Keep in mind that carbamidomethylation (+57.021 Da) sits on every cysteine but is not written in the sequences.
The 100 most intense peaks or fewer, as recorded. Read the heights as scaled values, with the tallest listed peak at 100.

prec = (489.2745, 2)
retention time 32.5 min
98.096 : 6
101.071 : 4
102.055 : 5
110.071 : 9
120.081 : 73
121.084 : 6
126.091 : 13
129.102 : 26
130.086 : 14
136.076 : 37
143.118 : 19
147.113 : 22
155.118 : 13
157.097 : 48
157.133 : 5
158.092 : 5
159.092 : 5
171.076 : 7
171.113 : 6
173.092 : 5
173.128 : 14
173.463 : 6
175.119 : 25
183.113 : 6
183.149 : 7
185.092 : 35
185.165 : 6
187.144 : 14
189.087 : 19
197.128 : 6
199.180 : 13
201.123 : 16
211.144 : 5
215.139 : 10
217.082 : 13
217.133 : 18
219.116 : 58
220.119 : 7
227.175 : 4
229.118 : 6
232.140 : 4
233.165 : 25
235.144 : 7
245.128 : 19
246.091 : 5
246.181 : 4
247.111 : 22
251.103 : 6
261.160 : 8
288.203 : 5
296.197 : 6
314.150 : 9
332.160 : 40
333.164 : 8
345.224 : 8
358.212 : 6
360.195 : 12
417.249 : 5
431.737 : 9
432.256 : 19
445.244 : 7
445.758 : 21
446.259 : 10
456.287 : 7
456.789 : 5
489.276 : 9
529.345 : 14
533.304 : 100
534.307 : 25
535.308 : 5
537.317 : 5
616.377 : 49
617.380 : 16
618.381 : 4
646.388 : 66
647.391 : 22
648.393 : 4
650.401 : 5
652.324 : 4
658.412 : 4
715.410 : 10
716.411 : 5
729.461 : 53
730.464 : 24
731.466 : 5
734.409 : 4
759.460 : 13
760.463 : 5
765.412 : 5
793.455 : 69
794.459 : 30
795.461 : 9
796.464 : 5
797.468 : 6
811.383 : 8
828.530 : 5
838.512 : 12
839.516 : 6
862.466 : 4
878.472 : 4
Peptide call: SPFITSGLR (prob. 85%); or SPFITSGIR (prob. 15%)
The sequence fits with Ile and with Leu.
PTMs: none | Monoisotopic mass: 976.5342 Da | Cleavages seen: 8 of 8 | Residues the ladder does not order: none
Peak identities (top candidate): 120.08 [Imm-F]; 121.08 [Imm-F iso1]; 157.10 [a2]; 158.09 [y1-17]; 175.12 [y1]; 185.09 [b2]; 288.20 [y2]; 314.15 [b3-18]; 332.16 [b3]; 333.16 [b3 iso1]; 345.22 [y3]; 358.21 [internal PFI]; 417.25 [a4]; 432.26 [y4]; 445.24 [b4]; 445.76 [y8^2]; 446.26 [y8^2 iso1]; 489.28 [precursor^2]; 533.30 [y5]; 534.31 [y5 iso1]; 535.31 [y5 iso2]; 646.39 [y6]; 647.39 [y6 iso1]; 648.39 [y6 iso2]; 793.46 [y7]; 794.46 [y7 iso1]; 795.46 [y7 iso2]; 796.46 [y7 iso3]

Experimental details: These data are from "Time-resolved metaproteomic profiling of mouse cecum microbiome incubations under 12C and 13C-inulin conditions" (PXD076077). The digesting enzyme was trypsin. MS2 spectra: HCD, acquired on Orbitrap Fusion.